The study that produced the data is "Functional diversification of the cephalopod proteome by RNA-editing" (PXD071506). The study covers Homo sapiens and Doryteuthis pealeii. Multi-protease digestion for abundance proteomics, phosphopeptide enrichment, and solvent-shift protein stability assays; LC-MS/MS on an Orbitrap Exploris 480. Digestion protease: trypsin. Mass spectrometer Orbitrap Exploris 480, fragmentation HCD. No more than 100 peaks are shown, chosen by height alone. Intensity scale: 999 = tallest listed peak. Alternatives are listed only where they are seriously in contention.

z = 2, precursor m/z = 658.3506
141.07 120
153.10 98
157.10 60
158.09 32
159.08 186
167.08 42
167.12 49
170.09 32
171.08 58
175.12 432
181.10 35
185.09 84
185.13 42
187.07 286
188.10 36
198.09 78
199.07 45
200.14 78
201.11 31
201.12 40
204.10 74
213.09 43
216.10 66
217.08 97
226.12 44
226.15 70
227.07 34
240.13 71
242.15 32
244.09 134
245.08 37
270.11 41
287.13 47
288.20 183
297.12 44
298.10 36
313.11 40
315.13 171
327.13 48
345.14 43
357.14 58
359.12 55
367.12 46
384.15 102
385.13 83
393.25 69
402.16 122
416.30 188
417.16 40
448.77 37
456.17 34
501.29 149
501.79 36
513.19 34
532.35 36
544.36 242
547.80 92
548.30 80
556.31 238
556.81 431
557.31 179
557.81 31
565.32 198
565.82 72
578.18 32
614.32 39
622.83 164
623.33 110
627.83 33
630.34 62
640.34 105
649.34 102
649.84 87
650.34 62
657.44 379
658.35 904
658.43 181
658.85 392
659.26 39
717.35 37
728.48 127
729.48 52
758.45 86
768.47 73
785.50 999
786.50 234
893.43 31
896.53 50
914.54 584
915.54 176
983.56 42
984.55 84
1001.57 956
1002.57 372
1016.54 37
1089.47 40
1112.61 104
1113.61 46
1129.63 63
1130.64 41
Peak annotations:
y7: 785.50
y9: 1001.57
precursor(2+): 658.35
y8: 914.54
y1: 175.12
y10-NH3(2+): 556.81
precursor(2+) M+1: 658.85
y9 M+1: 1002.57
b2: 187.07
y4: 544.36
y10-H2O(2+): 556.31
y7 M+1: 786.50
y10(2+): 565.32
y3: 416.30
a2: 159.08
y2: 288.20
y10-NH3(2+) M+1: 557.31
y8 M+1: 915.54
b3: 315.13
y11(2+): 622.83
y9(2+): 501.29
int DQ: 244.09
y6: 728.48
b4: 402.16
y11(2+) M+1: 623.33
y10-NH3: 1112.61
b4-H2O: 384.15
precursor-H2O(2+): 649.34
int SE: 217.08
precursor-H2O(2+) M+1: 649.84
b4-NH3: 385.13
int QS-H2O: 198.09
y7-NH3: 768.47
y10(2+) M+1: 565.82
y7(2+): 393.25
int QS: 216.10
y10: 1129.63
precursor-H2O(2+) M+2: 650.34
y6 M+1: 729.48
y8-H2O: 896.53
int QSE-H2O: 327.13
a3: 287.13
y10-NH3 M+1: 1113.61
int SE-H2O: 199.07
b3-H2O: 297.12
int QSE: 345.14
int AL: 185.13
y9-H2O: 983.56
y10 M+1: 1130.64
y11-NH3(2+): 614.32
y8-H2O(2+): 448.77
int QS-CO: 188.10
y9(2+) M+1: 501.79
b3-NH3: 298.10
b5-H2O: 513.19
y1-NH3: 158.09
int LQ: 242.15
y10-NH3(2+) M+2: 557.81
Proposed sequence: ADQSEGALQKLR
Confidence in the match: 99%
Chemical formula: C54H94N18O20
Calculated monoisotopic mass: 1314.6892 Da
Precursor error: -1.9 ppm
Explained intensity: 78%
Cleavages seen: 10 of 11
Observed mass: 1314.687 Da
Order not fixed by the main ion series: A7-L8